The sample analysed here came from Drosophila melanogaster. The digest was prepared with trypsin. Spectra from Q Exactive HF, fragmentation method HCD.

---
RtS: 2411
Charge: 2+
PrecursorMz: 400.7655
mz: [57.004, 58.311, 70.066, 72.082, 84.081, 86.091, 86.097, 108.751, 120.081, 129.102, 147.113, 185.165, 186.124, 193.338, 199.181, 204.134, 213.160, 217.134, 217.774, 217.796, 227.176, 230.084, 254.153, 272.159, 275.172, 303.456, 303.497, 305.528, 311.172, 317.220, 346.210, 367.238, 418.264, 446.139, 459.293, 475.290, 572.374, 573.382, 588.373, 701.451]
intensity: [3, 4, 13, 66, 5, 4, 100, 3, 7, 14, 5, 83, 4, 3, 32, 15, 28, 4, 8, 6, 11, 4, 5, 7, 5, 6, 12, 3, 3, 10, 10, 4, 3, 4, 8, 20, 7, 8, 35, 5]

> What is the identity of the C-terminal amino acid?
Lysine (K).

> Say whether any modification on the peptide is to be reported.
No reportable modification.

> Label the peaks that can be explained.
147.11 (y1); 204.13 (y2); 317.22 (y3); 418.26 (y4); 475.29 (y5); 588.37 (y6); 701.45 (y7); 213.16 (b2); 129.10 (y1-H2O); 186.12 (y2-H2O); 185.17 (a2); 199.18 (internal-LL-CO); 227.18 (internal-LL); 272.16 (internal-LGT); 72.08 (imm V); 84.08 (imm K-NH3); 86.10 (imm L/I)

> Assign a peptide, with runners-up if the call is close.
VLLGTLGK - 0.99

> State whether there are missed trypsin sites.
The peptide contains none.

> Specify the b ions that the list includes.
b2.

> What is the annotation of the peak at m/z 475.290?
The signal at m/z 475.290 corresponds to y5, namely the last 5 residues (GTLGK), charge 1+.